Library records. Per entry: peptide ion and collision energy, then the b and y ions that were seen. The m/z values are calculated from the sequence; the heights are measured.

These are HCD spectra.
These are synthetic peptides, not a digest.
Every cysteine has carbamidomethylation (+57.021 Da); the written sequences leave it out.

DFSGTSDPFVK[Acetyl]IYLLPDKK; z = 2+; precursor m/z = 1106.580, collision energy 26
pico 147.113 intens. 2.0 [y1]
pico 263.103 intens. 12.0 [b2]
pico 275.208 intens. 22.0 [y2]
pico 350.135 intens. 8.0 [b3]
pico 390.235 intens. 3.0 [y3]
pico 407.156 intens. 3.0 [b4]
pico 487.287 intens. 100.0 [y4]
pico 508.204 intens. 13.0 [b5]
pico 595.236 intens. 4.0 [b6]
pico 600.372 intens. 33.0 [y5]
pico 710.263 intens. 20.0 [b7]
pico 713.456 intens. 14.0 [y6]
pico 751.953 intens. 31.0 [y12(2+)]
pico 809.466 intens. 3.0 [y13(2+)]
pico 852.982 intens. 6.0 [y14(2+)]
pico 876.519 intens. 30.0 [y7]
pico 903.506 intens. 10.0 [y15(2+)]
pico 932.017 intens. 8.0 [y16(2+)]
pico 954.384 intens. 7.0 [b9]
pico 975.533 intens. 14.0 [y17(2+)]
pico 989.603 intens. 18.0 [y8]
pico 1049.067 intens. 5.0 [y18(2+)]
pico 1053.452 intens. 12.0 [b10]
pico 1159.708 intens. 29.0 [y9]
pico 1223.558 intens. 8.0 [b11]
pico 1258.777 intens. 8.0 [y10]
pico 1336.642 intens. 6.0 [b12]
pico 1405.845 intens. 3.0 [y11]
pico 1499.705 intens. 4.0 [b13]
pico 1502.898 intens. 47.0 [y12]
pico 1612.789 intens. 4.0 [b14]
pico 1617.925 intens. 7.0 [y13]
pico 1704.957 intens. 8.0 [y14]
pico 1725.873 intens. 3.0 [b15]

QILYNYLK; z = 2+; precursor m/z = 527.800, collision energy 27
pico 147.113 intens. 19.0 [y1]
pico 242.150 intens. 16.0 [b2]
pico 260.197 intens. 10.0 [y2]
pico 350.687 intens. 4.0 [y5(2+)]
pico 355.234 intens. 3.0 [b3]
pico 407.229 intens. 26.0 [y6(2+)]
pico 423.260 intens. 11.0 [y3]
pico 537.303 intens. 48.0 [y4]
pico 700.366 intens. 89.0 [y5]
pico 813.451 intens. 100.0 [y6]
pico 926.535 intens. 7.0 [y7]

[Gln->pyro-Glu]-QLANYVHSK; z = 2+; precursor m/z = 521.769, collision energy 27
pico 147.113 intens. 16.0 [y1]
pico 225.123 intens. 13.0 [b2]
pico 234.145 intens. 62.0 [y2]
pico 296.160 intens. 25.0 [b3]
pico 317.171 intens. 2.0 [y5(2+)]
pico 371.204 intens. 86.0 [y3]
pico 374.193 intens. 44.0 [y6(2+)]
pico 409.711 intens. 81.0 [y7(2+)]
pico 410.203 intens. 60.0 [b4]
pico 466.253 intens. 5.0 [y8(2+)]
pico 470.272 intens. 90.0 [y4]
pico 573.267 intens. 72.0 [b5]
pico 633.336 intens. 100.0 [y5]
pico 672.335 intens. 10.0 [b6]
pico 747.378 intens. 50.0 [y6]
pico 809.394 intens. 26.0 [b7]
pico 818.416 intens. 20.0 [y7]
pico 896.426 intens. 8.0 [b8]

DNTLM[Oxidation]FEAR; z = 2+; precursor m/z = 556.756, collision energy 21
pico 175.119 intens. 14.0 [y1]
pico 230.077 intens. 46.0 [b2]
pico 246.156 intens. 24.0 [y2]
pico 331.125 intens. 38.0 [b3]
pico 375.199 intens. 16.0 [y3]
pico 391.697 intens. 6.0 [y6(2+)]
pico 442.221 intens. 27.0 [y7(2+)]
pico 444.209 intens. 16.0 [b4]
pico 499.242 intens. 6.0 [y8(2+)]
pico 522.267 intens. 55.0 [y4]
pico 591.244 intens. 12.0 [b5]
pico 669.302 intens. 100.0 [y5]
pico 738.313 intens. 3.0 [b6]
pico 782.387 intens. 62.0 [y6]
pico 867.355 intens. 6.0 [b7]
pico 883.434 intens. 47.0 [y7]

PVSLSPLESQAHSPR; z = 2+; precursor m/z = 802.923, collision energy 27
pico 175.119 intens. 1.0 [y1]
pico 197.128 intens. 19.0 [b2]
pico 272.172 intens. 12.0 [y2]
pico 284.160 intens. 30.0 [b3]
pico 359.204 intens. 14.0 [y3]
pico 397.245 intens. 10.0 [b4]
pico 484.277 intens. 28.0 [b5]
pico 496.263 intens. 8.0 [y4]
pico 561.289 intens. 18.0 [y10(2+)]
pico 567.300 intens. 5.0 [y5]
pico 581.329 intens. 1.0 [b6]
pico 604.805 intens. 11.0 [y11(2+)]
pico 661.347 intens. 5.0 [y12(2+)]
pico 695.358 intens. 3.0 [y6]
pico 704.863 intens. 31.0 [y13(2+)]
pico 754.397 intens. 5.0 [y14(2+)]
pico 782.390 intens. 16.0 [y7]
pico 823.456 intens. 2.0 [b8]
pico 911.433 intens. 10.0 [y8]
pico 1024.517 intens. 4.0 [y9]
pico 1121.570 intens. 100.0 [y10]
pico 1208.602 intens. 41.0 [y11]
pico 1246.643 intens. 5.0 [b12]
pico 1321.686 intens. 7.0 [y12]
pico 1333.675 intens. 4.0 [b13]
pico 1408.718 intens. 19.0 [y13]

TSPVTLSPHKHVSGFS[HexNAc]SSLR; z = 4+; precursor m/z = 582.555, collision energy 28
pico 175.119 intens. 10.0 [y1]
pico 189.087 intens. 95.0 [b2]
pico 286.140 intens. 8.0 [b3]
pico 375.235 intens. 6.0 [y3]
pico 385.208 intens. 31.0 [b4]
pico 450.227 intens. 7.0 [y6(2+)]
pico 462.267 intens. 8.0 [y4]
pico 486.256 intens. 8.0 [b5]
pico 576.960 intens. 23.0 [y14(3+)]
pico 593.322 intens. 22.0 [b11(2+)]
pico 599.340 intens. 7.0 [b6]
pico 642.857 intens. 59.0 [b12(2+)]
pico 686.372 intens. 27.0 [b7]
pico 783.425 intens. 8.0 [b8]
pico 920.484 intens. 100.0 [b9]

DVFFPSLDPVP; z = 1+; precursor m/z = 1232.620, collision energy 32
pico 116.071 intens. 6.0 [y1]
pico 215.103 intens. 32.0 [b2]
pico 215.139 intens. 4.0 [y2]
pico 312.192 intens. 18.0 [y3]
pico 362.171 intens. 100.0 [b3]
pico 509.239 intens. 18.0 [b4]
pico 606.292 intens. 5.0 [b5]
pico 693.324 intens. 2.0 [b6]
pico 724.388 intens. 28.0 [y7]
pico 806.408 intens. 3.0 [b7]
pico 871.456 intens. 7.0 [y8]
pico 921.435 intens. 1.0 [b8]

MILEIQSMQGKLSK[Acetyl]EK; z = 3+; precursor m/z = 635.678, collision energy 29
pico 147.113 intens. 3.0 [y1]
pico 245.132 intens. 27.0 [b2]
pico 276.155 intens. 3.0 [y2]
pico 358.216 intens. 5.0 [b3]
pico 416.250 intens. 2.0 [y7(2+)]
pico 446.261 intens. 3.0 [y3]
pico 487.258 intens. 4.0 [b4]
pico 533.293 intens. 6.0 [y4]
pico 545.800 intens. 2.0 [y9(2+)]
pico 589.316 intens. 10.0 [y10(2+)]
pico 646.377 intens. 5.0 [y5]
pico 653.345 intens. 19.0 [y11(2+)]
pico 709.887 intens. 39.0 [y12(2+)]
pico 774.409 intens. 39.0 [y13(2+)]
pico 830.951 intens. 100.0 [y14(2+)]
pico 887.493 intens. 13.0 [y15(2+)]
pico 959.552 intens. 7.0 [y8]
pico 1090.593 intens. 4.0 [y9]
pico 1177.625 intens. 12.0 [y10]
pico 1305.683 intens. 3.0 [y11]
pico 1418.767 intens. 2.0 [y12]

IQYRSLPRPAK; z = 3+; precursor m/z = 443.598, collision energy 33
pico 147.113 intens. 9.0 [y1]
pico 218.150 intens. 2.0 [y2]
pico 242.150 intens. 4.0 [b2]
pico 284.682 intens. 3.0 [y5(2+)]
pico 315.203 intens. 7.0 [y3]
pico 324.677 intens. 1.0 [b5(2+)]
pico 462.791 intens. 3.0 [y8(2+)]
pico 507.796 intens. 4.0 [b8(2+)]
pico 544.322 intens. 72.0 [y9(2+)]
pico 556.322 intens. 2.0 [b9(2+)]
pico 561.314 intens. 2.0 [b4]
pico 568.357 intens. 23.0 [y5]
pico 591.841 intens. 12.0 [b10(2+)]
pico 608.352 intens. 100.0 [y10(2+)]
pico 648.346 intens. 7.0 [b5]
pico 681.441 intens. 2.0 [y6]
pico 761.430 intens. 1.0 [b6]
pico 768.473 intens. 5.0 [y7]

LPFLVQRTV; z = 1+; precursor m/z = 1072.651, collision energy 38
pico 211.144 intens. 26.0 [b2]
pico 219.134 intens. 3.0 [y2]
pico 358.213 intens. 100.0 [b3]
pico 375.235 intens. 6.0 [y3]
pico 471.297 intens. 29.0 [b4]
pico 503.294 intens. 7.0 [y4]
pico 570.365 intens. 9.0 [b5]
pico 602.362 intens. 3.0 [y5]
pico 698.424 intens. 4.0 [b6]
pico 715.446 intens. 4.0 [y6]
pico 854.525 intens. 7.0 [b7]
pico 955.572 intens. 3.0 [b8]
pico 959.567 intens. 2.0 [y8]

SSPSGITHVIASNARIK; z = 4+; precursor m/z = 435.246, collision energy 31
pico 147.113 intens. 23.0 [y1]
pico 175.071 intens. 66.0 [b2]
pico 260.197 intens. 4.0 [y2]
pico 301.193 intens. 3.0 [y5(2+)]
pico 344.709 intens. 8.0 [y6(2+)]
pico 370.224 intens. 2.0 [y10(3+)]
pico 380.227 intens. 17.0 [y7(2+)]
pico 403.907 intens. 10.0 [y11(3+)]
pico 416.298 intens. 7.0 [y3]
pico 436.769 intens. 27.0 [y8(2+)]
pico 460.609 intens. 12.0 [y13(3+)]
pico 486.303 intens. 23.0 [y9(2+)]
pico 487.335 intens. 15.0 [y4]
pico 489.619 intens. 40.0 [y14(3+)]
pico 521.970 intens. 34.0 [y15(3+)]
pico 554.833 intens. 24.0 [y10(2+)]
pico 601.378 intens. 22.0 [y5]
pico 605.357 intens. 36.0 [y11(2+)]
pico 661.899 intens. 9.0 [y12(2+)]
pico 688.410 intens. 68.0 [y6]
pico 690.410 intens. 39.0 [y13(2+)]
pico 733.926 intens. 64.0 [y14(2+)]
pico 759.447 intens. 100.0 [y7]
pico 872.531 intens. 93.0 [y8]
pico 971.600 intens. 22.0 [y9]
pico 1108.659 intens. 2.0 [y10]

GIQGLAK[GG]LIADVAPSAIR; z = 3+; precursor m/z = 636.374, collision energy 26
pico 171.113 intens. 9.0 [b2]
pico 175.119 intens. 2.0 [y1]
pico 272.166 intens. 20.0 [y5(2+)]
pico 299.171 intens. 12.0 [b3]
pico 307.685 intens. 6.0 [y6(2+)]
pico 356.193 intens. 5.0 [b4]
pico 446.272 intens. 4.0 [y4]
pico 448.272 intens. 3.0 [b8(2+)]
pico 450.251 intens. 1.0 [y9(2+)]
pico 469.277 intens. 8.0 [b5]
pico 504.814 intens. 4.0 [b9(2+)]
pico 506.793 intens. 2.0 [y10(2+)]
pico 540.332 intens. 11.0 [b10(2+)]
pico 543.325 intens. 100.0 [y5]
pico 597.846 intens. 18.0 [b11(2+)]
pico 614.362 intens. 60.0 [y6]
pico 647.380 intens. 6.0 [b12(2+)]
pico 682.898 intens. 4.0 [b13(2+)]
pico 684.404 intens. 9.0 [y12(2+)]
pico 713.430 intens. 15.0 [y7]
pico 719.922 intens. 13.0 [y13(2+)]
pico 776.464 intens. 4.0 [y14(2+)]
pico 782.452 intens. 6.0 [b7]
pico 804.975 intens. 24.0 [y15(2+)]
pico 828.457 intens. 27.0 [y8]
pico 869.005 intens. 11.0 [y16(2+)]
pico 895.536 intens. 14.0 [b8]
pico 899.495 intens. 32.0 [y9]
pico 1008.620 intens. 6.0 [b9]
pico 1012.579 intens. 7.0 [y10]
pico 1079.657 intens. 3.0 [b10]
pico 1125.663 intens. 4.0 [y11]
pico 1194.684 intens. 8.0 [b11]
pico 1293.753 intens. 2.0 [b12]
pico 1364.790 intens. 2.0 [b13]